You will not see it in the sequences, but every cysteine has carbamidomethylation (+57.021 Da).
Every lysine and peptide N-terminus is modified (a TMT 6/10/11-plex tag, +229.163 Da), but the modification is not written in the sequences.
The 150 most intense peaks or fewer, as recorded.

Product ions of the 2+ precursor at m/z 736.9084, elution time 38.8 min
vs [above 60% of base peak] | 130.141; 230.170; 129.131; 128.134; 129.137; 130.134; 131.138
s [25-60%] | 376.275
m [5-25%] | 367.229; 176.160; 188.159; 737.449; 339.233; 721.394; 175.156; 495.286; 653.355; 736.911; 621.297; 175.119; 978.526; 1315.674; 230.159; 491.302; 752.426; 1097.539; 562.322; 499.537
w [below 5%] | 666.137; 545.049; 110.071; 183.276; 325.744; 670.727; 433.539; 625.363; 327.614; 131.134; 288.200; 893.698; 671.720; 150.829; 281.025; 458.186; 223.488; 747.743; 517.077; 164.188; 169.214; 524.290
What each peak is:
| m/z | ion |
|---|---|
| 376.275 | y1 +K |
| 491.302 | y2 +D |
| 721.394 | y4 +TE |
| 978.526 | y7 +GTV |
| 367.229 | b1 +H |
| 495.286 | b2 +Q |
| 653.355 | b4 +GT |
| 752.426 | b5 +V |
| 1097.539 | b8 +TED |
| 339.233 | a1 |
| 625.363 | a4 |
| 736.911 | p++ |
| 110.071 | immonium H |
| 230.170 | intact tag |
| 128.134 | reporter |
| 129.131 | reporter |
| 129.137 | reporter |
| 130.134 | reporter |
| 130.141 | reporter |
| 131.134 | reporter |
| 131.138 | reporter |
Ranking:
* HQGTVTEDK, very strong, 99%
Mods: only the fixed ones
Formula: C57[13C]8H107N15[15N]2O21
Calculated monoisotopic mass: 1471.8037 Da
Residues whose order the peaks leave open: G3-T4, T6-E7

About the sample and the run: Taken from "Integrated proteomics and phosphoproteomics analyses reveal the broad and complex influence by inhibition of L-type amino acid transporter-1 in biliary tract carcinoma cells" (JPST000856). Sampled organism(s): Homo sapiens. Recorded for this sample: strain: KKU-213; material: biliary tract cancer cells; extract: whole proteome. The protein sample was treated with trypsin for digestion. Run on Q Exactive.